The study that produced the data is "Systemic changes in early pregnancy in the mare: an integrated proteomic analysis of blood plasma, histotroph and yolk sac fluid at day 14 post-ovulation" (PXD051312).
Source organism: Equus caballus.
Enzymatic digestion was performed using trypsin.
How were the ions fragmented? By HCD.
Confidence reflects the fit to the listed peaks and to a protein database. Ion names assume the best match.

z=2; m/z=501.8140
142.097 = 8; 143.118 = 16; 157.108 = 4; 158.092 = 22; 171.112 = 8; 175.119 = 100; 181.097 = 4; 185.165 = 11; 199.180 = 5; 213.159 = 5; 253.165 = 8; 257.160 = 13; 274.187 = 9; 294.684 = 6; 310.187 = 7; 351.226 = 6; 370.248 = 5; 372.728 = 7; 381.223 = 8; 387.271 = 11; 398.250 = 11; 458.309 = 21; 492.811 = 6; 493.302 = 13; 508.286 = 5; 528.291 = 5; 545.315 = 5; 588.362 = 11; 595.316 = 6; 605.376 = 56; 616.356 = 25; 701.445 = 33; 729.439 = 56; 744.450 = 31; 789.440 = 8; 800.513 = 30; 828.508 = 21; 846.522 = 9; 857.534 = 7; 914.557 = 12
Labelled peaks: y(1) 175.119, y(2) 274.187, y(3) 387.271, y(4) 458.309, y(5) 605.376, b(4) 398.250, b(5) 545.315, b(6) 616.356, b(7) 729.439, b(8) 828.508, y(1)-H2O 157.108, y(1)-NH3 158.092, y(2)-NH3 257.160, y(3)-NH3 370.248, y(6)-NH3 744.450, y(6)-NH3²⁺ 372.728, y(7)-NH3 857.534, y(8)-NH3 914.557, b(4)-NH3 381.223, b(5)-NH3 528.291, a(6) 588.362, a(7) 701.445, a(8) 800.513, precursor-H2O²⁺ 492.811, precursor-NH3²⁺ 493.302, GL-CO internal 143.118, GL internal 171.112, LV-CO internal 185.165, LV internal 213.159
Putative peptide: AGLRFALVR
Confidence: near certain
Other candidates: none close
Molecular formula: C46H79N15O10
Monoisotopic mass: 1001.6134 Da
Mass error: +0.0 ppm
Share of listed intensity explained: 89%
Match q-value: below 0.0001
Source protein: Alpha-1-B glycoprotein (A1BG, F6VJR6)
Species: Equus caballus
Measured neutral mass: 1001.613 Da